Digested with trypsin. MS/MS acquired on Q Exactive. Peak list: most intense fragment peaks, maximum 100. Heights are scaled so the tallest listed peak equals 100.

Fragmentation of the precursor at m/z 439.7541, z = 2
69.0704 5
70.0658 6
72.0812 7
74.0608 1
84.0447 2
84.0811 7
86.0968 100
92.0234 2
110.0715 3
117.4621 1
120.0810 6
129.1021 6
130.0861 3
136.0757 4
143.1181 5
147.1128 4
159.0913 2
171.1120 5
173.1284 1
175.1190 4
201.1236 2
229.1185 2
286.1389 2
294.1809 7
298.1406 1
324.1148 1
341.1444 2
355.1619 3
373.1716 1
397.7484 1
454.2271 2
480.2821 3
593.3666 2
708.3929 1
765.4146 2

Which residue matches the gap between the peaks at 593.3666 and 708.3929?
The residue matching the gap of 115.0263 is aspartate (D), residue mass 115.0269.

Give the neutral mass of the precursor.
That works out to 877.494 Da: (m/z − 1.00728) × 2.

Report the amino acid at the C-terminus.
That is lysine (K).

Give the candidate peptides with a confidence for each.
IGDISVFK
Estimated probability: 0.99
Alternative assignments: none close

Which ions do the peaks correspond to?
86.0968 = immonium L/I, 294.1809 = y2, 72.0812 = immonium V, 84.0811 = immonium K-NH3, 129.1021 = y1-H2O, 120.0810 = immonium F, 143.1181 = a2, 171.1120 = b2, 147.1128 = y1, 130.0861 = y1-NH3, 480.2821 = y4, 201.1236 = int(IS), 593.3666 = y5, 286.1389 = b3, 765.4146 = y7, 229.1185 = int(DI), 708.3929 = y6, 373.1716 = int(GDIS), 173.1284 = int(IS-CO)

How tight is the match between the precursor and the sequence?
The m/z should be 439.7527 in theory, so the error is +3.1 ppm.

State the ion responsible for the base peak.
m/z 86.0968 is immonium L/I: the immonium ion of leucine or isoleucine.

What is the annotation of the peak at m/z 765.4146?
That's y7 at m/z 765.4146, in other words the last 7 residues (GDISVFK), charge 1+.